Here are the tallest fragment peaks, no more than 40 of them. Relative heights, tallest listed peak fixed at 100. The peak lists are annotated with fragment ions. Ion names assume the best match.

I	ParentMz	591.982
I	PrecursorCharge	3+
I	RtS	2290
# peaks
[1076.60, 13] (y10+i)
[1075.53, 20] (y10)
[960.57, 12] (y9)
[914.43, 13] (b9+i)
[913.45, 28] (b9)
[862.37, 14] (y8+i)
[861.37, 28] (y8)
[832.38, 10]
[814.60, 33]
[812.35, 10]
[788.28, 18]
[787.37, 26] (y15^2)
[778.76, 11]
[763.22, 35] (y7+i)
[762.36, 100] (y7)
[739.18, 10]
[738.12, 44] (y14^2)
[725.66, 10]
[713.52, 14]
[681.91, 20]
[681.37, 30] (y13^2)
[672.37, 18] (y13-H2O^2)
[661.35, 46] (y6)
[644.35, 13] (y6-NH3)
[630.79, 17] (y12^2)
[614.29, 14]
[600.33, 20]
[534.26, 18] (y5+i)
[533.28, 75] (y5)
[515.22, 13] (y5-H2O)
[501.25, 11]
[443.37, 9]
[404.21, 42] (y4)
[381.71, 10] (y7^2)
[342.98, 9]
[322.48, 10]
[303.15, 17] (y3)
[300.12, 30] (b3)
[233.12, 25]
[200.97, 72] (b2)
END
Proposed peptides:
#1 AEVLTGKDVVTQETAGR (99%)
Modified residues: none
Calculated monoisotopic mass: 1772.9268 Da
Neutral mass: 1772.924 Da
Cleavage: one end was not made by the enzyme

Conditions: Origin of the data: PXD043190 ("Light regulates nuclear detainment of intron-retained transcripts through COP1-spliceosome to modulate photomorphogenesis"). Sampled organism(s): Arabidopsis thaliana. Conditions of this sample: genotype: DCS5 overexpression (YFP tag); treatment: immunoprecipitation bait DCS5 (YFP tag). The digesting enzyme was trypsin. Data were collected with HCD fragmentation on Orbitrap Fusion. The fragment scans are low resolution (about ±0.5 m/z).